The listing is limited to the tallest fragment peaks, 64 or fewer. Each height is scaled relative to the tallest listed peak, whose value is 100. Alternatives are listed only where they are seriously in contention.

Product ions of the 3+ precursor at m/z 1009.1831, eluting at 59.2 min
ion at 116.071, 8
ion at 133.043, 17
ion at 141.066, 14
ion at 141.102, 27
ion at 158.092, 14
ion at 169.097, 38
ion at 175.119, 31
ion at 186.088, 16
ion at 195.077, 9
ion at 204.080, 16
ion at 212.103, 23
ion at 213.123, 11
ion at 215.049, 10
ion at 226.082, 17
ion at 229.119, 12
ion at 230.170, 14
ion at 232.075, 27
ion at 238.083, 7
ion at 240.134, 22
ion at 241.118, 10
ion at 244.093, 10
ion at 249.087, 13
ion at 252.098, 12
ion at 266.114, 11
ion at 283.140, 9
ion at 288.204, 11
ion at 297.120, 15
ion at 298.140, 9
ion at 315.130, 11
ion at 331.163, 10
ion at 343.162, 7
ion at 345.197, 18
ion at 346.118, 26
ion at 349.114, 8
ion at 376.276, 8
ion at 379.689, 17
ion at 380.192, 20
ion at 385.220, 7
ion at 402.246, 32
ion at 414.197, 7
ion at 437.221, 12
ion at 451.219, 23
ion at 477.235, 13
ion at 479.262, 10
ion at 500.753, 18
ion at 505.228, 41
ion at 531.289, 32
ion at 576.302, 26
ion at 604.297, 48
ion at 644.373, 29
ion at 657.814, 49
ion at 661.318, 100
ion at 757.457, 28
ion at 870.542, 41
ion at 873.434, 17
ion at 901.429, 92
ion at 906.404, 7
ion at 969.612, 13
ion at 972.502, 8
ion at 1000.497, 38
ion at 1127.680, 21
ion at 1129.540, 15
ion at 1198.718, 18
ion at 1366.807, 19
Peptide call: [+229.1629]-DC[+57.0215]VGPE[+14.0157]VENAC[+57.0215]ANPAAGTVILLENLR, probability 90%
Modified residues: a TMT 6/10/11-plex tag on the N-terminus, carbamidomethylation on C2, methylation on E6 and carbamidomethylation on C11 | Molecular formula: C125[13C]4H214N35[15N]O43S2 | Theoretical neutral mass: 3024.5211 Da | Cleavages seen: 18 of 25 | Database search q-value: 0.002 | Neutral mass: 3024.527 Da | Residues whose order the peaks leave open: P5-E6, N9-N13, P14-A15, G17-T18
Fragment matches: 175.12 (y1 +R), 288.20 (y2 +L), 402.25 (y3 +N), 531.29 (y4 +E), 644.37 (y5 +L), 757.46 (y6 +L), 870.54 (y7 +I), 969.61 (y8 +V), 1127.68 (y10 +GT), 1198.72 (y11 +A), 1366.81 (y13 +PA), 345.20 (b1 +[+229.1629]-D), 505.23 (b2 +C[+57.0215]), 604.30 (b3 +V), 661.32 (b4 +G), 901.43 (b6 +PE[+14.0157]), 1000.50 (b7 +V), 1129.54 (b8 +E), 158.09 (y1-NH3), 385.22 (y3-NH3), 477.24 (a2), 576.30 (a3), 873.43 (a6), 972.50 (a7), 141.10 (int(PA-CO)), 169.10 (int(PA)), 186.09 (int(NA)), 204.08 (int(AC[+57.0215]-CO)), 212.10 (int(NP)), 213.12 (int(PE[+14.0157]-CO)), 226.08 (int(EN-H2O)), 229.12 (int(VE)), 232.08 (int(AC[+57.0215])), 240.13 (int(PAA)), 241.12 (int(PE[+14.0157])), 244.09 (int(EN)), 283.14 (int(ANP)), 297.12 (int(ENA-H2O)), 298.14 (int(GPE[+14.0157])), 315.13 (int(ENA)), 343.16 (int(VEN)), 346.12 (int(NAC[+57.0215])), 414.20 (int(VENA)), 133.04 (Imm-C(cam)), 230.17 (tag ion)

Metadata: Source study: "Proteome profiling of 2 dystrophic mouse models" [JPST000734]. Sample origin: Mus musculus. Experimental condition: strain: C57BL/6 background; material: tibialis anterior muscle; health: mixed: healthy and Duchenne muscular dystrophy models; multiplexed genotypes: wild type, mdx, mdx52 (3 mice each); fraction: IEF fraction 21. The sample was digested using trypsin. Which instrument and fragmentation? Q Exactive and HCD.